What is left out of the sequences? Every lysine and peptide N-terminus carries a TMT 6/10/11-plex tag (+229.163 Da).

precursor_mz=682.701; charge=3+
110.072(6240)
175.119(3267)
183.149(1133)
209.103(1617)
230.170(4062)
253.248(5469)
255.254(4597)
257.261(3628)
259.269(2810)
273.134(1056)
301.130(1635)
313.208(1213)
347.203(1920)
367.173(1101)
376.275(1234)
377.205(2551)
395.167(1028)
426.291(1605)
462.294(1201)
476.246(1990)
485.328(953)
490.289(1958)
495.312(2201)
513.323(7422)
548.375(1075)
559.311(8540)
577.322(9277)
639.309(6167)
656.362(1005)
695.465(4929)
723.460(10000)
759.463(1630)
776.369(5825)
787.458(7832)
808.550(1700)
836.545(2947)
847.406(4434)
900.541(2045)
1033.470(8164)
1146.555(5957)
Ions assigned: 175.119 = y1 +R | 347.203 = y3 +TA | 476.246 = y4 +E | 639.309 = y5 +Y | 776.369 = y6 +H | 847.406 = y7 +A | 1033.470 = y9 +GE | 1146.555 = y10 +L | 377.205 = b1 +M[Oxidation] | 490.289 = b2 +L | 577.322 = b3 +S | 787.458 = b5 +PL | 900.541 = b6 +I | 426.291 = b2-CH4SO | 513.323 = b3-CH4SO | 559.311 = b3-H2O | 656.362 = b4-H2O | 723.460 = b5-CH4SO | 836.545 = b6-CH4SO | 462.294 = a2 | 759.463 = a5 | 209.103 = AH internal | 273.134 = HY-CO internal | 301.130 = HY internal | 395.167 = GEAH internal | 110.072 = H immonium | 230.170 = cleaved tag
Best match: M[Oxidation]LSPLILGEAHYETAR (99%)
Modifications: oxidation on M1 | Elemental formula: C88[13C]4H149N22[15N]O27S | Calculated monoisotopic mass: 2045.0819 Da | Share of listed intensity explained: 78% | Backbone bonds with an ion: 12 of 15 | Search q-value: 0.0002

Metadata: organism=Lathyrus oleraceus subsp. oleraceus. Experimental condition: material: seed protein isolate. The protease used was trypsin. MS/MS acquired on Q Exactive.